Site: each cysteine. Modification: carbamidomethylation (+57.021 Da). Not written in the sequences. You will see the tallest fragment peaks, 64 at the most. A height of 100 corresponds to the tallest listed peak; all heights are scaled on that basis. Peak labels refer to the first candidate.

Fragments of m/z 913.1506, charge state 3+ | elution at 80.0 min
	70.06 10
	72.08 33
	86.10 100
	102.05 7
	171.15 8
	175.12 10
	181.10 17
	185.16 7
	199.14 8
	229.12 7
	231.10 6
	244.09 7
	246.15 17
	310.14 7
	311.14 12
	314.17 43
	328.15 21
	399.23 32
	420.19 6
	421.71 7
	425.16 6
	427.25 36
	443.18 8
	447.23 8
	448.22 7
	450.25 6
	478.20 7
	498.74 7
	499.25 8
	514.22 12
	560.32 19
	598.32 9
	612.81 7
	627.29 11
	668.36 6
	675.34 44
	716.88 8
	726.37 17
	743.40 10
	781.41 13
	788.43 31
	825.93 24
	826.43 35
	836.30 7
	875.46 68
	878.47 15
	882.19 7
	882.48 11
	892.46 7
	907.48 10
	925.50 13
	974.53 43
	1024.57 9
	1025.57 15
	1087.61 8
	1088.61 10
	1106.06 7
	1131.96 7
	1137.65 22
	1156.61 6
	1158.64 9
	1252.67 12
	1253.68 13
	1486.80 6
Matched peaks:
ion	m/z
imm P	70.06
imm V	72.08
imm L/I	86.10
imm E	102.05
a2+	171.15
y1+	175.12
b2+	199.14
int(TE)	231.10
y2+	246.15
int(PTE-H2O)	310.14
b3+	314.17
int(PTE)	328.15
b4+	427.25
int(DPTE)	443.18
y4+	447.23
int(PSGGSI)	499.25
y5+	560.32
b7+	668.36
y6+	675.34
y14++	743.40
y7+	788.43
y8+	875.46
precursor-NH3+++	907.48
b10+	925.50
y9+	974.53
b11+	1024.57
y10+	1087.61
y10+ isotope	1088.61
b12+	1137.65
y11+	1158.64
b13+	1252.67
b13+ isotope	1253.68
Likeliest peptide: VVDLPSGGSIVIDPTEALVSIDINSAR, secure, 99%
Mods: none | Elemental formula: C119H201N31O42 | Precursor error: -9.0 ppm | Matched intensity: 65% | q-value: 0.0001 | Source protein: Ribonuclease E (rne, A0A7L9G986) | Position in protein: 279-305 | Species: Pseudomonas taiwanensis | Neutral mass: 2736.430 Da

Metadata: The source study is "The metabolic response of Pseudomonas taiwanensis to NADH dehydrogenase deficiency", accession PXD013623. The sample was taken from Pseudomonas taiwanensis. Protease: trypsin. The spectra were recorded on 6550 iFunnel Q-TOF LC/MS.